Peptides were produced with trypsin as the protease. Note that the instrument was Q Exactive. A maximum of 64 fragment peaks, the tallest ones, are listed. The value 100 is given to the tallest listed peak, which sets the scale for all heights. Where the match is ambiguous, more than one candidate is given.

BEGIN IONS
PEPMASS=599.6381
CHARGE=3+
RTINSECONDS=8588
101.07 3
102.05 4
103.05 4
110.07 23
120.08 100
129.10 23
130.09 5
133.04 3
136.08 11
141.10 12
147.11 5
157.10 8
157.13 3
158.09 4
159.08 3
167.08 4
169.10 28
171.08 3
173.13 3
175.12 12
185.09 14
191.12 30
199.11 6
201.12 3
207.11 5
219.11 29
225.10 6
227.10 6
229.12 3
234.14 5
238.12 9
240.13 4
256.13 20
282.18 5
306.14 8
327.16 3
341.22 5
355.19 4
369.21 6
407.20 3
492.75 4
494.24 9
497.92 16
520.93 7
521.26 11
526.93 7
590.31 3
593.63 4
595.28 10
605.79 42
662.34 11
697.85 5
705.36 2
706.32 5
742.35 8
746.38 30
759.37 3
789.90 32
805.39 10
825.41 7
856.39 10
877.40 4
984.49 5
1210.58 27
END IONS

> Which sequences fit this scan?
FASPAIPEKNFTSMTR - firm, 99%

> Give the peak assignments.
102.05: imm E
120.08: imm F
141.10: PA-CO internal
157.10: SP-CO internal
158.09: y1-NH3
159.08: AS internal
167.08: SP-H2O internal
169.10: PA internal
175.12: y1
185.09: SP internal
191.12: a2
199.11: PE-CO internal
219.11: b2
227.10: PE internal
238.12: ASP-H2O internal
256.13: ASP internal
282.18: PAI internal
306.14: b3
327.16: ASPA internal
355.19: PEK internal
369.21: SPAI internal
407.20: y3
492.75: y8^2
494.24: y4
497.92: y13^3
526.93: y14^3
593.63: precursor-H2O^3
595.28: y5
605.79: y10^2
662.34: y11^2
697.85: y12^2
742.35: y6
746.38: y13^2
789.90: y14^2
825.41: y15^2
856.39: y7
984.49: y8
1210.58: y10